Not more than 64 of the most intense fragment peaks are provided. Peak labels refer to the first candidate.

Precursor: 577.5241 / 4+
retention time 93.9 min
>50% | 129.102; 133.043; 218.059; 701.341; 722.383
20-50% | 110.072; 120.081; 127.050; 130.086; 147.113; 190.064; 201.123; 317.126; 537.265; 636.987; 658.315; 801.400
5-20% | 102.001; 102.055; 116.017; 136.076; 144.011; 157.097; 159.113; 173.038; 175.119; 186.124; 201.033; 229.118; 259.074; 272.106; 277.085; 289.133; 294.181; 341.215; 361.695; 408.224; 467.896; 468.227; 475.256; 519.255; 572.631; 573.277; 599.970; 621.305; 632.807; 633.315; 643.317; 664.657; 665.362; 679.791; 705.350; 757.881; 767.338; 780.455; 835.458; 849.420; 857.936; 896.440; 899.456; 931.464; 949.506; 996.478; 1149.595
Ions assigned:
mz,ion
147.113,y1
294.181,y2
408.224,y3
537.265,y4
665.362,y5
722.383,y6
361.695,y6++
835.458,y7
949.506,y8
475.256,y8++
1149.595,y10
632.807,y11++
701.341,y12++
467.896,y12+++
757.881,y13++
801.400,y14++
857.936,y15++
931.464,y16++
621.305,y16+++
218.059,b2
317.126,b3
679.791,b12++
129.102,y1-H2O
130.086,y1-NH3
519.255,y4-H2O
705.350,y6-NH3
849.420,y15-NH3++
899.456,y16-CH4SO++
133.043,a1
190.064,a2
289.133,a3
157.097,internal GV
186.124,internal GK
201.123,internal LS
229.118,internal VE
259.074,internal EM[Oxidation]-H2O
277.085,internal EM[Oxidation]
102.055,E immonium
110.072,H immonium
120.081,F immonium
468.227,y12+++ isotope
633.315,y11++ isotope
What it could be:
* C[Carbamidomethyl]GVEM[Oxidation]LSLHDAENIGKENFK | 99%
Formula: C97H155N27O34S2; Monoisotopic mass: 2306.0671 Da; Cleavages seen: 17 of 19; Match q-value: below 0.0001; Source protein: Long-chain-fatty-acid--CoA ligase 5 (Acsl5, Q8JZR0); Residues: 226-245; Protein's organism: Mus musculus; Neutral mass: 2306.067 Da; Order not fixed by the main ion series: C1-G2, A11-E12

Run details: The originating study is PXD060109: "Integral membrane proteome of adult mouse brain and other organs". Origin (species): Mus musculus. Experimental condition: genotype: wild type; material: intestine; extract: integral membrane fraction (carbonate-extracted); time: adult. Peptides were generated by digestion with trypsin.